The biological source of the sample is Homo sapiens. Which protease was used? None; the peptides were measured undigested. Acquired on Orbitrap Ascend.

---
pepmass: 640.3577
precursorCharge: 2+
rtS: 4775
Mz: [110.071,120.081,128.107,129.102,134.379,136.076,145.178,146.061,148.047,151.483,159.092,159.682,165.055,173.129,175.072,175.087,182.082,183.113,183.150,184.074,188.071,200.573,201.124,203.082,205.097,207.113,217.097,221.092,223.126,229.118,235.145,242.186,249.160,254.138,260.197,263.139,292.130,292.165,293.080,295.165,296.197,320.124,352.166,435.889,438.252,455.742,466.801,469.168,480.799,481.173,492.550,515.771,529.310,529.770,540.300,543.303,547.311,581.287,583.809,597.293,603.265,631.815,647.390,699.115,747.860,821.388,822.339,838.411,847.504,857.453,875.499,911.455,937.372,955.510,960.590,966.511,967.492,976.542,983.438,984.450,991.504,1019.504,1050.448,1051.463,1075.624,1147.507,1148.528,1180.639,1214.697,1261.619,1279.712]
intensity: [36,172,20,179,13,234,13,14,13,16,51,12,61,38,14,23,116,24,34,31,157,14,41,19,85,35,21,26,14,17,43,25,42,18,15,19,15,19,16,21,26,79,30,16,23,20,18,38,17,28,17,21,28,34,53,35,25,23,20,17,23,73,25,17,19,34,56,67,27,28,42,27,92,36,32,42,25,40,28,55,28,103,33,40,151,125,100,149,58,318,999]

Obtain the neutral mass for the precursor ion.
Multiplying (m/z − 1.00728) by 2 gives a neutral mass of 1278.701 Da.

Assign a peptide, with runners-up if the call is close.
VTLKNKYLDW
P(correct): 0.99

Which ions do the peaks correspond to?
136.08 -> immonium Y, 159.09 -> immonium W, 173.13 -> a2, 183.11 -> b2-H2O, 201.12 -> b2, 205.10 -> y1, 296.20 -> b3-H2O, 320.12 -> y2, 480.80 -> b8++, 529.31 -> b9-H2O++, 540.30 -> y8++, 821.39 -> y6-NH3, 838.41 -> y6, 847.50 -> b7, 960.59 -> b8, 966.51 -> y7, 1075.62 -> b9, 1180.64 -> y9, 1279.71 -> precursor

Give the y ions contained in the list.
y1, y2, y6, y7, y8 and y9.

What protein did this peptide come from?
U3 small nucleolar RNA-associated protein 6 homolog (UTP6, Q9NYH9), residues 474 to 483.

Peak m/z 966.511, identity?
The peak at m/z 966.511 is assigned to y7, which represents the last 7 residues (KNKYLDW), charge 1+.

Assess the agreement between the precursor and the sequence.
Expected m/z 640.3559; deviation +2.8 ppm.